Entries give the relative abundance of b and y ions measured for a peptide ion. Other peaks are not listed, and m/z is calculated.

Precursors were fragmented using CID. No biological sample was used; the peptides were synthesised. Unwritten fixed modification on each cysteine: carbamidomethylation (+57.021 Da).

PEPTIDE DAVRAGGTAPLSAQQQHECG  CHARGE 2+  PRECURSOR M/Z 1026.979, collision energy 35
286.1397	1	b3
365.1125	9	y3
442.2408	78	b4
448.7329	1	b10++
502.1714	247	y4
505.2749	23	b11++
513.2780	43	b5
570.2994	55	b6
579.2538	3	y10++
584.3094	4	b13++
627.3209	45	b7
627.7802	45	y11++
630.2300	61	y5
648.3387	8	b14++
663.2988	12	y12++
712.3680	23	b15++
713.8226	7	y13++
728.3686	153	b8
742.3334	41	y14++
758.2886	82	y6
770.8441	15	y15++
776.3973	32	b16++
799.4057	758	b9
806.3626	5	y16++
844.9268	481	b17++
884.4132	94	y17++
886.3472	142	y7
896.4584	66	b10
909.4481	573	b18++
933.9474	140	y18++
957.3843	183	y8
969.4659	999	y19++
989.4634	495	b19++
1009.5425	487	b11
1044.4164	267	y9
1096.5746	206	b12
1157.5004	28	y10
1167.6117	286	b13
1254.5531	764	y11
1295.6703	326	b14
1325.5903	126	y12
1423.7288	273	b15
1426.6379	44	y13
1483.6594	42	y14
1540.6809	58	y15
1551.7874	422	b16
1611.7180	62	y16
1688.8463	51	b17
1767.8191	6	y17
1817.8889	2	b18

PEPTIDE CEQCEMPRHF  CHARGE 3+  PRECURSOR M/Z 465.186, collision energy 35
152.0762	2	y2++
166.0863	71	y1
230.1268	16	y3++
278.6532	126	y4++
290.0805	146	b2
303.1452	18	y2
344.1734	335	y5++
408.6947	309	y6++
418.1391	92	b3
459.2463	999	y3
488.7100	284	y7++
546.2070	47	b8++
552.7393	254	y8++
556.2991	565	y4
578.1697	45	b4
614.7365	201	b9++
617.2606	126	y9++
687.3395	73	y5
707.2123	242	b5
816.3821	76	y6
838.2528	14	b6
935.3056	1	b7
976.4128	2	y7
1091.4067	6	b8

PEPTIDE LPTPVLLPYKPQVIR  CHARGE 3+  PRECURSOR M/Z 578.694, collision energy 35
175.1190	6	y1
194.1394	1	y3++
211.1441	60	b2
258.1686	1	y4++
288.2030	4	y2
312.1918	122	b3
370.7425	1	y6++
387.2714	12	y3
500.8005	1	y8++
515.3300	14	y4
557.3426	104	y9++
610.3761	2	b11++
612.3828	236	y5
613.8846	302	y10++
621.3970	32	b6
663.4188	77	y11++
674.4054	1	b12++
711.9452	955	y12++
723.9396	2	b13++
734.4811	45	b7
740.4777	39	y6
762.4691	999	y13++
780.4816	3	b14++
810.9954	339	y14++
831.5339	2	b8
903.5411	8	y7
994.5972	37	b9
1000.5938	94	y8
1113.6779	7	y9
1122.6921	13	b10
1226.7620	2	y10
1325.8303	1	y11
1446.8719	1	b13

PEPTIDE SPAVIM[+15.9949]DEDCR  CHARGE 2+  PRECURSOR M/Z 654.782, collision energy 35
185.0921	10	b2
256.1292	229	b3
335.1496	356	y2
355.1976	267	b4
421.1444	3	y6++
450.1765	106	y3
468.2816	147	b5
477.6864	92	y7++
527.2206	16	y8++
562.7392	97	y9++
579.2191	118	y4
611.2656	129	y10++
615.3171	80	b6
694.2461	257	y5
730.3440	62	b7
841.2815	592	y6
859.3866	58	b8
954.3655	999	y7
974.4135	342	b9
1053.4340	225	y8
1124.4711	101	y9
1134.4442	21	b10
1221.5238	1	y10

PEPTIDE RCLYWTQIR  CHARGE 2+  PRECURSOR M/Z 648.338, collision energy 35
259.1583	19	y4++
288.2030	117	y2
297.1469	12	b4++
317.1390	80	b2
352.1979	6	y5++
390.1865	58	b5++
416.2616	111	y3
430.2231	194	b3
440.7104	136	b6++
490.2716	35	y7++
517.3093	306	y4
561.2817	108	b8++
570.2869	47	y8++
593.2864	570	b4
703.3886	323	y5
779.3657	659	b5
866.4519	551	y6
880.4134	420	b6
979.5359	687	y7
1008.4720	858	b7
1121.5560	757	b8
1139.5667	999	y8

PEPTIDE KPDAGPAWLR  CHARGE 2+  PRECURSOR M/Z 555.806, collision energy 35
175.1190	64	y1
226.1550	376	b2
283.6503	16	b6++
288.2030	48	y2
319.1689	2	b7++
321.6897	8	y5++
341.1819	256	b3
350.2005	18	y6++
412.2085	128	b8++
412.2191	128	b4
443.2325	5	y8++
469.2405	99	b5
474.2823	62	y3
491.7589	906	y9++
545.3195	20	y4
566.2933	1	b6
637.3304	39	b7
642.3722	266	y5
699.3937	421	y6
770.4308	875	y7
823.4097	54	b8
885.4577	999	y8
936.4938	97	b9
982.5105	903	y9

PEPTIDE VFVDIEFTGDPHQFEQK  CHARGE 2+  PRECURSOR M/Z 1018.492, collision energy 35
346.2125	6	b3
404.2140	10	y3
461.2395	35	b4
543.2542	5	y9++
551.2824	68	y4
574.3235	34	b5
593.7780	7	y10++
667.3122	13	y11++
679.3248	43	b12++
679.3409	43	y5
703.3661	67	b6
731.8335	7	y12++
743.3541	1	b13++
788.3755	50	y13++
816.3999	30	y6
845.8890	124	y14++
850.4345	56	b7
881.4096	5	b15++
895.4232	105	y15++
913.4526	999	y7
945.4388	14	b16++
951.4822	43	b8
968.9574	4	y16++
1008.5037	5	b9
1028.4796	18	y8
1085.5011	178	y9
1123.5306	198	b10
1186.5487	166	y10
1220.5834	1	b11
1333.6172	146	y11
1357.6423	44	b12
1462.6598	117	y12
1485.7009	55	b13
1575.7438	29	y13
1632.7693	31	b14
1690.7708	21	y14
1761.8119	33	b15
1789.8391	3	y15
1889.8705	9	b16

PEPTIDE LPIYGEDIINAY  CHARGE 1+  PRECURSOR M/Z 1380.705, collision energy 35
487.2915	26	b4
544.3130	66	b5
673.3555	180	b6
708.3563	13	y6
788.3825	583	b7
837.3989	16	y7
894.4203	60	y8
901.4666	681	b8
1014.5506	651	b9
1057.4836	171	y9
1128.5935	454	b10
1199.6306	999	b11
1267.6205	70	y11

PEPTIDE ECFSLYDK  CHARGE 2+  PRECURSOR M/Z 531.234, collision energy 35
262.1397	305	y2
290.0805	65	b2
386.6974	24	y6++
425.2031	999	y3
437.1489	16	b3
466.7128	20	y7++
524.1810	3	b4
538.2871	359	y4
625.3192	765	y5
637.2650	9	b5
772.3876	602	y6
800.3284	20	b6
915.3553	17	b7
932.4182	5	y7

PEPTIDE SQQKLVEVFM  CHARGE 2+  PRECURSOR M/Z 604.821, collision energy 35
216.0979	37	b2
293.1714	4	b5++
297.1267	750	y2
344.1565	34	b3
396.1952	100	y3
407.2269	30	b7++
433.2462	8	y7++
456.7611	400	b8++
472.2514	98	b4
497.2755	9	y8++
525.2377	322	y4
530.2953	589	b9++
561.3048	28	y9++
585.3355	83	b5
624.3062	44	y5
684.4039	513	b6
737.3902	24	y6
813.4465	278	b7
865.4852	42	y7
912.5149	999	b8
993.5438	93	y8
1059.5834	129	b9

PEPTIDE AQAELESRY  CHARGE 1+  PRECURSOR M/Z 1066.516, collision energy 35
338.1823	60	y2
400.1827	49	b4
425.2143	999	y3
513.2667	82	b5
554.2569	80	y4
642.3093	123	b6
667.3409	909	y5
729.3414	35	b7
796.3835	72	y6
867.4207	255	y7
885.4424	740	b8
995.4792	51	y8

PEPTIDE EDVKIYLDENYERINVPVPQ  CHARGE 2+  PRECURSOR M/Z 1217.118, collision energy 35
440.2504	117	y4
472.2402	23	b4
539.3188	34	y5
585.3243	53	b5
607.8300	13	y10++
610.2957	17	b10++
653.3617	34	y6
729.3728	70	y12++
748.3876	34	b6
756.3486	11	b12++
766.4457	20	y7
834.3992	28	b13++
843.4283	44	y14++
861.4716	45	b7
890.9412	49	b14++
922.5469	112	y8
947.9627	97	b15++
976.4986	92	b8
981.5020	31	y16++
997.4969	255	b16++
1045.5494	104	y17++
1046.0233	104	b17++
1051.5895	65	y9
1095.5575	999	b18++
1105.5411	35	b9
1144.0839	241	b19++
1152.5972	327	y19++
1219.5841	2	b10
1328.6957	44	y11
1382.6475	15	b11
1457.7383	175	y12
1511.6901	51	b12
1572.7653	98	y13
1667.7911	48	b13
1685.8494	47	y14
1780.8752	86	b14
1848.9126	78	y15
1894.9181	52	b15
1961.9967	30	y16
1993.9866	604	b16